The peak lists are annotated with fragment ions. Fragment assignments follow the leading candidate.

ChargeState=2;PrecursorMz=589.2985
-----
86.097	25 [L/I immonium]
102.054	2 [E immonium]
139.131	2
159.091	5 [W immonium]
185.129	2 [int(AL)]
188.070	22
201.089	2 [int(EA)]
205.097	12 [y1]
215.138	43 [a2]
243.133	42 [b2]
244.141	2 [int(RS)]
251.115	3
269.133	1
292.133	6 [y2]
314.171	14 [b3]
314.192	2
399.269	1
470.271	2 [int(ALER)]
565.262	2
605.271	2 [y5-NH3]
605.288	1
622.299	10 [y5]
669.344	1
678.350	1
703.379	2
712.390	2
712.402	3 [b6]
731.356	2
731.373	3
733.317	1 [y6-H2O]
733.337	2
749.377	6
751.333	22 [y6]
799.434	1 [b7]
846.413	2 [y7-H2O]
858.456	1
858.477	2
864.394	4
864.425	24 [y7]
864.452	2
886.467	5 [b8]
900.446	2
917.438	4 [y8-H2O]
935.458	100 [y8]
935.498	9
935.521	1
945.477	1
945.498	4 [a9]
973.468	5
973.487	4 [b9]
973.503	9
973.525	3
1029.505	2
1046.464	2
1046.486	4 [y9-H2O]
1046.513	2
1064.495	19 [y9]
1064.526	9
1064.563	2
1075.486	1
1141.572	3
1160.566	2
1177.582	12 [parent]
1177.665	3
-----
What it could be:
#1 LEALERSSSW | 0.99
Mods: none
Molecular formula: C51H80N14O18
Error: +4.2 ppm
Backbone bonds with an ion: 9 of 9
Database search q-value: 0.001
Protein match: ATP-dependent DNA helicase Q5 (RECQL5, O94762)
Residues the ladder does not order: none

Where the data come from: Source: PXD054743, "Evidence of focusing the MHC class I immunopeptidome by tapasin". This one is from Homo sapiens. Conditions of this sample: strain: LCL 721.220; material: B-lymphoblast cell line; genotype: HLA-B*44:02 with tapasin; extract: MHC class I immunoaffinity purified peptides, acid eluted; fraction: 6. No digest: the peptides were measured without adding a protease. Acquisition was done on TripleTOF 5600.